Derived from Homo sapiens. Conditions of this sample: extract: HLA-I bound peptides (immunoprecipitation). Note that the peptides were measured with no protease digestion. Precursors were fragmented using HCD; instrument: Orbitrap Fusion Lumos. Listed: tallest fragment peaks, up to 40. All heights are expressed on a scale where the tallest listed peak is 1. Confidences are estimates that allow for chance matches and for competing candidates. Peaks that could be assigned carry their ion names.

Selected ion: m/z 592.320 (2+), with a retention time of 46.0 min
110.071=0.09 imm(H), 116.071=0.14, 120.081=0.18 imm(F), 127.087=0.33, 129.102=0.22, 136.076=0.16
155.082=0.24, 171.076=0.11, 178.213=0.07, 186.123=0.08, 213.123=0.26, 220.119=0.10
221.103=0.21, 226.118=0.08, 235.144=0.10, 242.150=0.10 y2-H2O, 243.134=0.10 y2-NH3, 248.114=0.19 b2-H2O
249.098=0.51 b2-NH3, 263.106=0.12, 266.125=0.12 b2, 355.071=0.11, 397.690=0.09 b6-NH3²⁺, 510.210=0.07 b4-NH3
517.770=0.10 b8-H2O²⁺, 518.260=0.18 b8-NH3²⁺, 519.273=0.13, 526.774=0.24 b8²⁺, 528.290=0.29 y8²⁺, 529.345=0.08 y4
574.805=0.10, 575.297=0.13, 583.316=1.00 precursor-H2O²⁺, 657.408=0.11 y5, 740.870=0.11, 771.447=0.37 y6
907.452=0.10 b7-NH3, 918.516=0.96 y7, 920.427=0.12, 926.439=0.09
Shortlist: {"QHFNQRIQL": 0.99}
Modifications: none
Chemical formula: C52H82N18O14
Explained intensity: 62%
Cleavages seen: 6 of 8
Protein match: Cap-specific mRNA (nucleoside-2'-O-)-methyltransferase 1 (CMTR1, Q8N1G2)
Residues: 674-682
Species: Homo sapiens
Precursor neutral mass: 1182.625 Da
Order not shown by the fragments: R6-Q8